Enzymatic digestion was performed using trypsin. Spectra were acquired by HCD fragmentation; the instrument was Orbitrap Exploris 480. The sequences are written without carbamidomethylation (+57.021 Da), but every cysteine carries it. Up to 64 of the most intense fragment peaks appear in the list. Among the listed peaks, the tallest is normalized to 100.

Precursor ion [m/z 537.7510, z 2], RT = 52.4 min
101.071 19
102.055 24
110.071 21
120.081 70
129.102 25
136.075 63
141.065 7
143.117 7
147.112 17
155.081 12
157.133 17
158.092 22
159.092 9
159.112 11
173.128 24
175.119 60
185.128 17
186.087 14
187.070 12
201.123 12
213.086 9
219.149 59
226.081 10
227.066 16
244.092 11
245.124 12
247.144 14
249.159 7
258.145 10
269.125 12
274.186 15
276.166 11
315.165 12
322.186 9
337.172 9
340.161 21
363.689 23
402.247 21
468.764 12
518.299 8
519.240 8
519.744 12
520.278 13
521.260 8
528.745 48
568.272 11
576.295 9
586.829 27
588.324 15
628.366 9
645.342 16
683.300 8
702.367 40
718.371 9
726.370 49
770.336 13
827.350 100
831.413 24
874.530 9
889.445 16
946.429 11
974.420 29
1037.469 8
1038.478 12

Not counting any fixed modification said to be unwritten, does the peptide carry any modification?
The answer is no.

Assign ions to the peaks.
| m/z | ion |
|---|---|
| 175.119 | y1 |
| 274.186 | y2 |
| 402.247 | y3 |
| 588.324 | y4 |
| 645.342 | y5 |
| 702.367 | y6 |
| 831.413 | y7 |
| 946.429 | y8 |
| 244.092 | b2 |
| 158.092 | y1-NH3 |
| 226.081 | b2-H2O |
| 227.066 | b2-NH3 |
| 101.071 | a1 |
| 528.745 | precursor-H2O++ |
| 102.055 | imm. E |
| 159.092 | imm. W |

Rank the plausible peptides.
QDEGGWQVR 0.99
Probable co-eluting peptide: VFGSDYETR/2 at m/z 537.25, with b2 247.144, y2 276.166, y4 568.272, y5 683.300, y7 827.350, y8 974.420